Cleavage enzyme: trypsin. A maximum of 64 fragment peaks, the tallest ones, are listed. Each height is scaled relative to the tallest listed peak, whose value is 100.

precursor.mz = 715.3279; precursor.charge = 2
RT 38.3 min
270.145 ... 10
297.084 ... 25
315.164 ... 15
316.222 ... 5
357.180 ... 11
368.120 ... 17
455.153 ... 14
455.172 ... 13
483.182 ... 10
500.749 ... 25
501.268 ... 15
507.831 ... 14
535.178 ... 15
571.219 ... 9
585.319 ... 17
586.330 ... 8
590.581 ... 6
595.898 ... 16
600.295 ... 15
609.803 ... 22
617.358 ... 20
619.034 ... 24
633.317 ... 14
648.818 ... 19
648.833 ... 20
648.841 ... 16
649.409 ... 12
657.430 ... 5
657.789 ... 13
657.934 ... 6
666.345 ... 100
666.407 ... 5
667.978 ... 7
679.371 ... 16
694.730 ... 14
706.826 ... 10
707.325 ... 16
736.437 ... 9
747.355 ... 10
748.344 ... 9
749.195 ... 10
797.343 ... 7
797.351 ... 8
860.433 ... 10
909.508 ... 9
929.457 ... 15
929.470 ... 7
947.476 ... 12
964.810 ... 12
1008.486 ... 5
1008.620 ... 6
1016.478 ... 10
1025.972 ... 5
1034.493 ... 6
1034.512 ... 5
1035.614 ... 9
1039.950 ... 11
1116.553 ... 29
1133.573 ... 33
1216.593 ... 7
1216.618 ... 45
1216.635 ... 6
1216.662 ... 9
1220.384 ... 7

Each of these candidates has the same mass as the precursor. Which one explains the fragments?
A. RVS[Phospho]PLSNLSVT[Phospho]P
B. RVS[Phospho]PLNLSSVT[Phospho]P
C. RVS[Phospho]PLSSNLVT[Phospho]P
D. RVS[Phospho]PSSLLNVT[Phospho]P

The answer is B, RVS[Phospho]PLNLSSVT[Phospho]P.

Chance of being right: 0.98
Assignments: 297.084 = y2 | 315.164 = internal NLS | 368.120 = internal SVT[Phospho] | 455.153 = internal SSVT[Phospho] | 483.182 = y4 | 585.319 = y6-H3PO4 | 633.317 = b5 | 657.789 = b11^2 | 666.345 = precursor-H3PO4^2 | 706.826 = precursor-NH3^2 | 707.325 = precursor-NH3^2 isotope | 747.355 = b6 | 797.343 = y7 | 860.433 = b7 | 909.508 = y9-H3PO4 | 929.457 = b8-H2O | 947.476 = b8 | 1016.478 = b9-H2O | 1034.512 = b9 | 1035.614 = b10-H3PO4 | 1116.553 = b10-NH3 | 1133.573 = b10 | 1216.618 = b11-H3PO4